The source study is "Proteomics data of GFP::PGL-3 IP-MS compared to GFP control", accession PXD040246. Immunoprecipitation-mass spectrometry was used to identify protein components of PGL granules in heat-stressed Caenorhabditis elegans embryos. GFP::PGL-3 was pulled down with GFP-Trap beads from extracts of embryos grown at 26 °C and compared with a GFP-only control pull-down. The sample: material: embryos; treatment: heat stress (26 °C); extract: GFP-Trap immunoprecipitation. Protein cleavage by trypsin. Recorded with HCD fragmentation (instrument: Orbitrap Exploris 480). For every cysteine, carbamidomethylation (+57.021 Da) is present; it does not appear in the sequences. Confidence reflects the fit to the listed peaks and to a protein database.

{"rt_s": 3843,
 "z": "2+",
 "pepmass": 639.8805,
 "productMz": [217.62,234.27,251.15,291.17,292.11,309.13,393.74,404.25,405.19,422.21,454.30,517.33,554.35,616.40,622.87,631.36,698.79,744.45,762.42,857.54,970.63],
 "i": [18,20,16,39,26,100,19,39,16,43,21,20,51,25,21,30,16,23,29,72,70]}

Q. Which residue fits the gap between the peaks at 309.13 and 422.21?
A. The gap equals 113.08 and corresponds to leucine or isoleucine (L/I), which has a residue mass of 113.08.

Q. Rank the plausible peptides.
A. GNHIIQVLLGSK (prob. 99%)

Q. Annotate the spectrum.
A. b3 (309.13), y8 (857.54), y9 (970.63), y10^2 (554.35), b4 (422.21), y4 (404.25), y3 (291.17), parent-NH3^2 (631.36), b7 (762.42), b3-NH3 (292.11), y6 (616.40), y7 (744.45), internal-IIQV (454.30), y5 (517.33), internal-HI (251.15), b4-NH3 (405.19)

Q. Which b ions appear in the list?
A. b3, b4 and b7.